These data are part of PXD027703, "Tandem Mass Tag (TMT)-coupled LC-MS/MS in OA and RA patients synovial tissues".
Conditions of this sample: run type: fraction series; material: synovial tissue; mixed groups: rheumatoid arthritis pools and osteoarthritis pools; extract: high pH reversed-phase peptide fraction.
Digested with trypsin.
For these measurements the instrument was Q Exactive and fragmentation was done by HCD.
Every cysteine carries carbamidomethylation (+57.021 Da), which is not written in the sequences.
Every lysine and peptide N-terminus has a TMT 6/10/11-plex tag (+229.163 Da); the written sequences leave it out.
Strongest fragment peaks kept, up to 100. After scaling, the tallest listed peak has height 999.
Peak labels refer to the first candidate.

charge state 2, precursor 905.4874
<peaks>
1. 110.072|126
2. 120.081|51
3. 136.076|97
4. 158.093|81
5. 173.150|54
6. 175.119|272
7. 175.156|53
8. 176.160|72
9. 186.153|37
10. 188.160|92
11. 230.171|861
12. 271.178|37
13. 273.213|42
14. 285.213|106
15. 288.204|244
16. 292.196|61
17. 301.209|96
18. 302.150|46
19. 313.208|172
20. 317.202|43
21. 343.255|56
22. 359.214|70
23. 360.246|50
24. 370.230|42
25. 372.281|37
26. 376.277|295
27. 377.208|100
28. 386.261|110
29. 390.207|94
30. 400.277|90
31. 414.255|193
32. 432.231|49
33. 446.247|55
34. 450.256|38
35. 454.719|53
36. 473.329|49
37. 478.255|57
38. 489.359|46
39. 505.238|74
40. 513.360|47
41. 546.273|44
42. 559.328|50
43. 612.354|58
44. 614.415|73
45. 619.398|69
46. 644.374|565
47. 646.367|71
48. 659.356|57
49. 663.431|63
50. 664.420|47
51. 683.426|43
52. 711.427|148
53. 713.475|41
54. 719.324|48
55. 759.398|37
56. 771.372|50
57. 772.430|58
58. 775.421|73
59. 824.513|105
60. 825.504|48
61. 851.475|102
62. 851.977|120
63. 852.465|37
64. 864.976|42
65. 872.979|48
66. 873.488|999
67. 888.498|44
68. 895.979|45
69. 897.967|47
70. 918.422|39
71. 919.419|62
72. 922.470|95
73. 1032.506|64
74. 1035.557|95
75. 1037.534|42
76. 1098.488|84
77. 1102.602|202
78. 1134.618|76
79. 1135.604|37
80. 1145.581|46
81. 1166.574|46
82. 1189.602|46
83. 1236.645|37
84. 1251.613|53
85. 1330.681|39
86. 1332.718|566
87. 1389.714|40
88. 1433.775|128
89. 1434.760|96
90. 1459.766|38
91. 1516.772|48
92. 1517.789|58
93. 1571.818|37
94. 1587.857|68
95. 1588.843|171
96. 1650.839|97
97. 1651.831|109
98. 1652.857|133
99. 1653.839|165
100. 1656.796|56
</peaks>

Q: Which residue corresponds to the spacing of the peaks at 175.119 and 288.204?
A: The gap amounts to 113.085; the matching residue is leucine or isoleucine (L/I) at residue mass 113.084.

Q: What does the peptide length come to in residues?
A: Residue count: 13.

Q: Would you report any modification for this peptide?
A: Yes. To report: oxidation on M1.

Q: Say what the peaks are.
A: 175.119: y1 +R, 288.204: y2 +L, 644.374: y5 +VQE, 759.398: y6 +D, 922.470: y7 +Y, 1035.557: y8 +L, 1134.618: y9 +V, 1332.718: y11 +PT, 1433.775: y12 +T, 377.208: b1 +M(ox), 478.255: b2 +T, 775.421: b5 +PTV, 888.498: b6 +L, 1166.574: b8 +YD, 158.093: y1-NH3, 271.178: y2-NH3, 414.255: b2-CH4SO, 612.354: b4-CH4SO, 711.427: b5-CH4SO, 824.513: b6-CH4SO, 1102.602: b8-CH4SO, 450.256: a2, 873.488: precursor-CH4SO++, 136.076: imm. Y, 230.171: whole tag

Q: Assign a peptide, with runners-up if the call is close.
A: M(ox)TPTVLYDVQELR, probability 99%

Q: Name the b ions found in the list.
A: b1, b2, b5, b6 and b8.

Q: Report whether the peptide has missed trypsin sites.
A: No missed cleavages.